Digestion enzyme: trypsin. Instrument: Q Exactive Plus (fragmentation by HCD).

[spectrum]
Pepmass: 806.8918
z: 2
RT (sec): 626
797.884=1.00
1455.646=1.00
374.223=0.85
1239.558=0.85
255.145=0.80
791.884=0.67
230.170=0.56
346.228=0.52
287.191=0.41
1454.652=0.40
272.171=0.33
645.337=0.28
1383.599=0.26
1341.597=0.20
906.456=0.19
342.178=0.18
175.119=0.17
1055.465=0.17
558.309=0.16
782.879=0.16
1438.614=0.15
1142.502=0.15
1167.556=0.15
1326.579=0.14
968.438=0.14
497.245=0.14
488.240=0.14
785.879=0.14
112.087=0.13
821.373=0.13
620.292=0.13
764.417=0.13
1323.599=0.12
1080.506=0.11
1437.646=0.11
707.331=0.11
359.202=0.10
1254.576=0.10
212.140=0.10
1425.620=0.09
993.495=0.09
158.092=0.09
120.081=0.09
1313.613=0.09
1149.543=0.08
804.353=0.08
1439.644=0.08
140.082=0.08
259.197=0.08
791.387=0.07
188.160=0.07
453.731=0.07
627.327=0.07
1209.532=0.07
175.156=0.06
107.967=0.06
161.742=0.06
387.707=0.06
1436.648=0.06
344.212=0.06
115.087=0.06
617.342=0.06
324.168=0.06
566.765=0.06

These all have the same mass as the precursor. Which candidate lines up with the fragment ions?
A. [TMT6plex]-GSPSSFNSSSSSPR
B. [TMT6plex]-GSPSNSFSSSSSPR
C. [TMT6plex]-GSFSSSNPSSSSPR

A
Matched b and y ions stand at 21 for A, 18 for B and 13 for C.

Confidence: confident
Assigned peaks: y1 = 175.119; y2 = 272.171; y3 = 359.202; y6 = 620.292; y7 = 707.331; y8 = 821.373; y9 = 968.438; y10 = 1055.465; y11 = 1142.502; y12 = 1239.558; y13 = 1326.579; b1 = 287.191; b2 = 374.223; b4 = 558.309; b5 = 645.337; b7 = 906.456; b8 = 993.495; b9 = 1080.506; b10 = 1167.556; b11 = 1254.576; b12 = 1341.597; y1-NH3 = 158.092; y2-NH3 = 255.145; y3-NH3 = 342.178; y8-NH3 = 804.353; b5-H2O = 627.327; b10-H2O = 1149.543; b12-H2O = 1323.599; a1 = 259.197; a2 = 346.228; a5 = 617.342; a12 = 1313.613; prec-H2O++ = 797.884; imm R-NH3 = 112.087; imm F = 120.081; tag ion = 230.170